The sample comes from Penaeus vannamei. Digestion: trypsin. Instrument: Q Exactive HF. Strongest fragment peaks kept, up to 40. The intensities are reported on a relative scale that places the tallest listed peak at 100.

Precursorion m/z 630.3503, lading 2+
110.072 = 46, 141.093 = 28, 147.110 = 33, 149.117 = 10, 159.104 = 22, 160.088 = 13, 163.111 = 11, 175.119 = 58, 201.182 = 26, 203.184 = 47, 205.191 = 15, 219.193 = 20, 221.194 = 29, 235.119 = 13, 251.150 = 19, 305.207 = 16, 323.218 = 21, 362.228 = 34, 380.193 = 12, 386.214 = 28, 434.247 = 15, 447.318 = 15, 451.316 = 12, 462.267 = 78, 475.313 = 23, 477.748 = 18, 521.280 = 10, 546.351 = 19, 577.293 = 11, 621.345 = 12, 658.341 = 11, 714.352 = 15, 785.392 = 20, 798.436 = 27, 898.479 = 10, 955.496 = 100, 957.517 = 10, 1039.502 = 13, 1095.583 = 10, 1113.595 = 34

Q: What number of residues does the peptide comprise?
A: Length: 9 residues.

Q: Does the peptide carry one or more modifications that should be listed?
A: Yes, modified as follows: an iTRAQ 8-plex tag on the N-terminus.

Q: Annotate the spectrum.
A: 462.267 -> y4; 175.119 -> y1; 110.072 -> immonium H; 362.228 -> b1; 798.436 -> b5; 475.313 -> b2; 785.392 -> y7; 546.351 -> b3; 477.748 -> b7-H2O++; 714.352 -> y6; 447.318 -> a2; 621.345 -> precursor-H2O++; 577.293 -> y5; 898.479 -> y8

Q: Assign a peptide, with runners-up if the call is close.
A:
#1 [+304.2054]-GLAHDSSIR, probability 99%

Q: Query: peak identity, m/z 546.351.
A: The peak at m/z 546.351 is the ion b3, which here means the first 3 residues (GLA), charge 1+.

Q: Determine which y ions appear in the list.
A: y1, y4, y5, y6, y7 and y8.

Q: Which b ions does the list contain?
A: b1, b2, b3 and b5.

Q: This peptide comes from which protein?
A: Chitinase (C7M84_014271, A0A423STZ3), residues 88 to 96 (other genes whose proteins hold it: 3).